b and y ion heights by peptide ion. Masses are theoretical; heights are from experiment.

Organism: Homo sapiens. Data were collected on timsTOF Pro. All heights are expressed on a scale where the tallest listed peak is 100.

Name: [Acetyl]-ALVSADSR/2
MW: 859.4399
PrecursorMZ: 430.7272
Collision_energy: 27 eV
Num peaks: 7
227.14 45 b2
262.15 39 y2
326.21 25 b3
448.22 29 y4
535.25 44 y5
634.32 100 y6
747.40 22 y7

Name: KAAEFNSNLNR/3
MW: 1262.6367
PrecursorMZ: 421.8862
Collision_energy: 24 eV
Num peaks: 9
400.22 62 b4
402.25 36 y3
516.29 100 y4
547.29 73 b5
568.28 54 y10++
603.32 61 y5
661.33 49 b6
717.36 46 y6
748.36 58 b7

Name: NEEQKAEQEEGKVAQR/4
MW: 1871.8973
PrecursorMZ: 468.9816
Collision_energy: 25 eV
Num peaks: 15
237.15 6 y4++
301.19 75 y5++
303.18 45 y2
374.21 100 y3
394.22 62 y7++
473.28 32 y4
543.74 85 b9++
587.30 80 y10++
601.38 60 y5
622.82 49 y11++
629.29 62 b5
658.40 7 y6
686.86 30 y12++
787.44 58 y7
916.48 44 y8

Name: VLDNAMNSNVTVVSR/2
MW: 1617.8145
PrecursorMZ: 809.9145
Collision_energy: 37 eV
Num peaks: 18
262.15 54 y2
328.19 45 b3
361.22 100 y3
442.23 49 b4
460.29 39 y4
513.27 29 b5
561.34 61 y5
660.40 33 y6
758.35 31 b7
774.45 36 y7
845.38 58 b8
861.48 35 y8
959.43 34 b9
975.52 54 y9
1106.56 60 y10
1177.60 24 y11
1357.68 15 b13
1406.67 21 y13

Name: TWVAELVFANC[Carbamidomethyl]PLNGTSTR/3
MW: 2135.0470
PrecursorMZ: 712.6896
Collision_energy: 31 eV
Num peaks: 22
288.13 61 b2
363.20 31 y3
423.23 69 y8++
458.24 47 b4
503.24 76 y9++
521.27 48 y5
560.26 5 y10++
587.28 69 b5
595.78 67 y11++
635.31 100 y6
669.32 30 y12++
700.37 59 b6
748.39 37 y7
799.43 78 b7
839.91 32 y15++
845.45 76 y8
946.50 47 b8
1005.48 48 y9
1017.54 66 b9
1119.52 33 y10
1190.56 22 y11
1337.63 34 y12

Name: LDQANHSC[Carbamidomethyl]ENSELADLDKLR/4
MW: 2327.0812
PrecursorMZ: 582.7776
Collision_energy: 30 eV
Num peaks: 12
357.18 74 b3
416.30 100 y3
472.28 70 y8++
531.32 42 y4
542.26 58 b5
637.34 90 y11++
644.41 68 y5
759.44 23 y6
766.35 25 b7
830.47 43 y7
893.92 36 y15++
943.56 41 y8

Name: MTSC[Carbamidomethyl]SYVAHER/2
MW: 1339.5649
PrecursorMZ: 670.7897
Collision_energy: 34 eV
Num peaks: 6
304.16 70 y2
512.26 37 y4
611.33 49 y5
774.39 47 y6
861.42 100 y7
1108.48 67 y9

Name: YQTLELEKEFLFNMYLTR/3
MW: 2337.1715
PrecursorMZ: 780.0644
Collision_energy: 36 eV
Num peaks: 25
276.17 43 y2
292.13 68 b2
389.25 65 y3
393.18 70 b3
399.20 24 y6++
472.74 64 y7++
506.26 29 b4
552.31 100 y4
567.79 72 b9++
602.81 49 y9++
641.32 30 b10++
683.35 44 y5
697.86 32 b11++
731.38 28 y11++
748.39 82 b6
797.40 68 y6
828.42 60 b13++
852.44 42 y13++
916.97 57 y14++
944.47 30 y7
973.51 35 y15++
1005.53 21 b8
1024.03 38 y16++
1057.55 38 y8
1204.62 7 y9

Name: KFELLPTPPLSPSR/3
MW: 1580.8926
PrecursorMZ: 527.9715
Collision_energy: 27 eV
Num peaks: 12
328.69 64 y6++
359.20 44 y3
377.22 100 y7++
405.21 40 b3
446.24 27 y4
518.30 34 b4
559.32 66 y5
631.38 64 b5
656.37 79 y6
728.43 8 b6
753.43 32 y7
829.48 57 b7

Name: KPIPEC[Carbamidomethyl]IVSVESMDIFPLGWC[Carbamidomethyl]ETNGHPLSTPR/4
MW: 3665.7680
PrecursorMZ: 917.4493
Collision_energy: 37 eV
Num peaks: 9
339.24 70 b3
670.35 100 b12++
670.39 74 y6
684.82 64 y12++
793.38 71 b14++
911.44 71 y16++
937.52 41 b8
1041.51 26 y18++
1252.66 82 b11

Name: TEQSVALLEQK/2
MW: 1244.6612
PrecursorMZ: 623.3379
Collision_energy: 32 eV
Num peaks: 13
231.10 59 b2
275.17 41 y2
359.16 21 b3
404.21 35 y3
446.19 51 b4
517.30 100 y4
545.26 50 b5
616.29 30 b6
630.38 61 y5
701.42 97 y6
800.49 72 y7
887.52 61 y8
1015.58 42 y9

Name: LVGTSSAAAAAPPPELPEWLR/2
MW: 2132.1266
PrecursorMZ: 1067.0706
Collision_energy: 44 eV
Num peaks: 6
758.40 58 b9
813.46 49 y6
829.44 100 b10
900.48 45 b11
997.53 72 b12
1233.66 53 y10